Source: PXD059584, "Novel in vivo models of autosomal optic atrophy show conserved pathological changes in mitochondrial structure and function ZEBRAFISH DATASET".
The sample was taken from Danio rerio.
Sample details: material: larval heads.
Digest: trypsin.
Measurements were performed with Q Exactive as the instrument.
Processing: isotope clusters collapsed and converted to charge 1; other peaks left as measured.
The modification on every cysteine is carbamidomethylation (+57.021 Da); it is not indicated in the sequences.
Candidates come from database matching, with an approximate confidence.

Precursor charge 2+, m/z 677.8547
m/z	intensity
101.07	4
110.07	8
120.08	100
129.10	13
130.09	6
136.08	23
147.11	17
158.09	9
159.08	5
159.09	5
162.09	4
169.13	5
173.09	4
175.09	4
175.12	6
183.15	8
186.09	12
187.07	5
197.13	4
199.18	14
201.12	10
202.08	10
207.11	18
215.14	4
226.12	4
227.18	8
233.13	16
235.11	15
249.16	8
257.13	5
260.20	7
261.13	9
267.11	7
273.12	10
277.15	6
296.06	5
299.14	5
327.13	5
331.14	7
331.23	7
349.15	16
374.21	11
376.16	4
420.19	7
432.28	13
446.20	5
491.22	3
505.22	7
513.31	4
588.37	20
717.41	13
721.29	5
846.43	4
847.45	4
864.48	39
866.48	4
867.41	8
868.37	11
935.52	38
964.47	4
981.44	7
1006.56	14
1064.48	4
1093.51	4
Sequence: FSNAAFEGVTALK
Chance of being right: 99%
PTMs: none | Monoisotopic mass: 1353.6929 Da | Matched intensity: 64% | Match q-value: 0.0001 | From protein: Chad (chad, Q7SYE5) | Location: 263-275 | Taxon: Danio rerio | Measured neutral mass: 1353.695 Da
Fragment assignments: {"120.08": "imm F", "129.10": "y1-H2O", "130.09": "y1-NH3", "147.11": "y1", "158.09": "internal NA-CO", "159.08": "internal EG-CO", "173.09": "internal TA", "186.09": "internal NA", "187.07": "internal EG", "201.12": "internal VT", "202.08": "internal SN", "207.11": "a2", "235.11": "b2", "257.13": "internal NAA", "260.20": "y2", "273.12": "internal SNA", "331.14": "b3-H2O", "331.23": "y3", "349.15": "b3", "420.19": "b4", "432.28": "y4", "491.22": "b5", "588.37": "y6", "717.41": "y7", "847.45": "y8-NH3", "864.48": "y8", "935.52": "y9", "1006.56": "y10"}